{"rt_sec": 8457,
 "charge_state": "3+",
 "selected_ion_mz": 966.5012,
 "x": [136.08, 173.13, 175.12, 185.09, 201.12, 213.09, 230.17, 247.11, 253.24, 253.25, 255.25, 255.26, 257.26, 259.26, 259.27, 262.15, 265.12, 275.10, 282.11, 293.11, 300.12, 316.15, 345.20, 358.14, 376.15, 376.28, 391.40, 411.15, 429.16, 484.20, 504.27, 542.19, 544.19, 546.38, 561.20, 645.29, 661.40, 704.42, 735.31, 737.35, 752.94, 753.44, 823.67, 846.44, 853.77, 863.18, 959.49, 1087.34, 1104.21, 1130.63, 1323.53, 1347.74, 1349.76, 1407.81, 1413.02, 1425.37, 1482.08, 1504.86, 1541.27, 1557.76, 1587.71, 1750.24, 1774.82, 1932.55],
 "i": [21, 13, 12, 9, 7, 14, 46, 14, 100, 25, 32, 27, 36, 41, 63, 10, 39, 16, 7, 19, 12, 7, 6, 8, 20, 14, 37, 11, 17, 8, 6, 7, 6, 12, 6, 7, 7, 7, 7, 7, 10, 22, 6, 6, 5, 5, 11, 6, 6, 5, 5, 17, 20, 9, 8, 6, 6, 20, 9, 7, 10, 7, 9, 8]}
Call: EYTVDPDSEMLLPPK[+229.1629]YEDAVK[+229.1629] (0.90)
Theoretical neutral mass: 2896.4822 Da | Precursor error: -0.1 ppm | Intensity explained: 31% | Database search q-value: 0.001 | Neutral mass: 2896.482 Da | Residues the ladder does not order: E1-Y2, T3-L12, K15-E17, A19-V20
Fragment assignments: 230.17 = tag ion, 265.12 = a2, 136.08 = Imm-Y, 376.15 = b3-18, 1504.86 = y9, 293.11 = b2, 429.16 = PDSE internal, 275.10 = b2-18, 376.28 = y1, 546.38 = y3, 300.12 = PDS internal, 959.49 = PPK[+229.1629]YED internal, 1587.71 = b14, 752.94 = y9^2, 1407.81 = y8, 704.42 = y8^2, 316.15 = TVD internal, 282.11 = PDS-18 internal, 661.40 = y4

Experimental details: Species: Mytilus galloprovincialis. The proteins were cleaved with trypsin. Mass spectrometer: LTQ Orbitrap Elite.